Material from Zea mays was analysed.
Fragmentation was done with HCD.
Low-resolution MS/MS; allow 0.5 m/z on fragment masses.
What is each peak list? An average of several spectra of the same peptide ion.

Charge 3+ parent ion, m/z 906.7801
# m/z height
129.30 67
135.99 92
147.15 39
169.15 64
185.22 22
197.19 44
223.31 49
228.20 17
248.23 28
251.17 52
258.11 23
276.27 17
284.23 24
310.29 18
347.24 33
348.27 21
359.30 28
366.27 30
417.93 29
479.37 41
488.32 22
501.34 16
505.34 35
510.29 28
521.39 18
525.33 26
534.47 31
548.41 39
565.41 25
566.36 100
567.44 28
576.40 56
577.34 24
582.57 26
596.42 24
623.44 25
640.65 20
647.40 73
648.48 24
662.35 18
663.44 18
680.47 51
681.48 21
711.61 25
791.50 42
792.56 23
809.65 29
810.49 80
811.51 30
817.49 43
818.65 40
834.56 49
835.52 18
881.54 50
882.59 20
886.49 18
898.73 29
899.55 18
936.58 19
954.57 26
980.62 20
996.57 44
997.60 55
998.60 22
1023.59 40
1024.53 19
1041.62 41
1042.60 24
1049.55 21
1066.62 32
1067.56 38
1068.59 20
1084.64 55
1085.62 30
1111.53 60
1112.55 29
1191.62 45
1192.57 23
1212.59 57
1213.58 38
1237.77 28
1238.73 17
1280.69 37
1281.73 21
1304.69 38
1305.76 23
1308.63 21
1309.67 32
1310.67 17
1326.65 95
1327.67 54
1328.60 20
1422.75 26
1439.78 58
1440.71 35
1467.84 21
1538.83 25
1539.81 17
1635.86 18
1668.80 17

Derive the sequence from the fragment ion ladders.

Precursor m/z 906.7801 at 3+ works out to 2717.318 Da neutral mass.

For the y series, read from the C-terminus and start from water plus a proton (19.018):
y1 147.15: +128.13 = K/Q
y2 248.23: +101.08 = T
y4 505.34: +257.11 = a gap that may be A + W, or E + K/Q, or R + T (this step gives no order)
y5 576.40: +71.06 = A
y6 647.40: +71.00 = A
y7 810.49: +163.09 = Y
y8 881.54: +71.05 = A
y10 1111.53: +229.99 = a gap that may be D + D, or E + T, or M + V (this step gives no order)
y11 1212.59: +101.06 = T
y12 1326.65: +114.06 = N
y13 1439.78: +113.13 = L/I
y14 1538.83: +99.05 = V
y15 1635.86: +97.03 = P
From the last y ion up to MH+: 1082.47 = residues not identified by this step

Beginning at a proton (1.007), read the b ions from the N-terminus:
b2 251.17: +250.16 = a gap that may be C + F, or C + M(+15.99), or H + L/I, or S + Y (this step gives no order)
b3 366.27: +115.10 = D
b4 479.37: +113.10 = L/I
b5 566.36: +86.99 = S

Joining the ladders at b 566.36 and y 1635.86: 517.11 = residues not identified by this step

Sequence with mass gaps: {250.16}DLS{517.11}PVLNT{229.99}AYAA{257.11}T(K/Q). I and L are not distinguished.

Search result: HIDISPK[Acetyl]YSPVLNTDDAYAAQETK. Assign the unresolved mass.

HI accounts for the 250.16 gap (calc. 250.143).
PK[Acetyl]YS accounts for the 517.11 gap (calc. 517.254).
DD accounts for the 229.99 gap (calc. 230.054).
QE accounts for the 257.11 gap (calc. 257.101).
Its calculated mass is 2717.318 Da, and the precursor gives 2717.318.

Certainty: high
Identified fragments:
m/z 147.15: y1
m/z 248.23: y2
m/z 505.34: y4
m/z 576.40: y5
m/z 647.40: y6
m/z 810.49: y7
m/z 881.54: y8
m/z 1111.53: y10
m/z 1212.59: y11
m/z 1326.65: y12
m/z 1439.78: y13
m/z 1538.83: y14
m/z 1635.86: y15
m/z 251.17: b2
m/z 366.27: b3
m/z 479.37: b4
m/z 566.36: b5
m/z 640.65: b11++
m/z 359.30: y3-H2O
m/z 488.32: y4-NH3
m/z 1308.63: y12-H2O
m/z 1422.75: y13-NH3
m/z 711.61: y13-H2O++
m/z 809.65: y15-H2O++
m/z 1066.62: b9-NH3
m/z 223.31: a2
m/z 996.57: y9 or b8
m/z 135.99: Y immonium
m/z 567.44: b5 M+1
m/z 577.34: y5 M+1
m/z 648.48: y6 M+1
m/z 811.51: y7 M+1
m/z 882.59: y8 M+1
m/z 1112.55: y10 M+1
m/z 1213.58: y11 M+1
m/z 1327.67: y12 M+1
m/z 1440.71: y13 M+1
m/z 1539.81: y14 M+1